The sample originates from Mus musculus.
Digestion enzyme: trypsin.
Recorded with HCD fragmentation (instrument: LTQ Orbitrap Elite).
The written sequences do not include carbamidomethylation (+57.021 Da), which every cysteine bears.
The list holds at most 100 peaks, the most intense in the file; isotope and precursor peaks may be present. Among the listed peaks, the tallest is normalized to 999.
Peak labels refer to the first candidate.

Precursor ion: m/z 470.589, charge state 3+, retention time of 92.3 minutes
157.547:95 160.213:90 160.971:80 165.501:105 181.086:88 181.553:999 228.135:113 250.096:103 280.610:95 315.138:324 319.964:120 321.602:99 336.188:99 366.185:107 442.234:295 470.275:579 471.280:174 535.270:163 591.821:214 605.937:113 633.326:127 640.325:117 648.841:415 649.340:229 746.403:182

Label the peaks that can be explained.
228.135 b2
442.234 y7^2
535.270 y8^2
591.821 y9^2
633.326 y5
640.325 y10-NH3^2
648.841 y10^2
649.340 y10^2 isotope
746.403 y6

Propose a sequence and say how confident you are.
INLWHLEITDR - secure

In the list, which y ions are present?
y5, y6, y7, y8, y9 and y10.

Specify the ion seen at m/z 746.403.
Peak m/z 746.403 -> y6: the last 6 residues (LEITDR), charge 1+.

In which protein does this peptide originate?
Serine/threonine-protein phosphatase 2A 55 kDa regulatory subunit B alpha isoform (Ppp2r2a, Q6P1F6), residues 200 to 210 (shared; other genes: 1).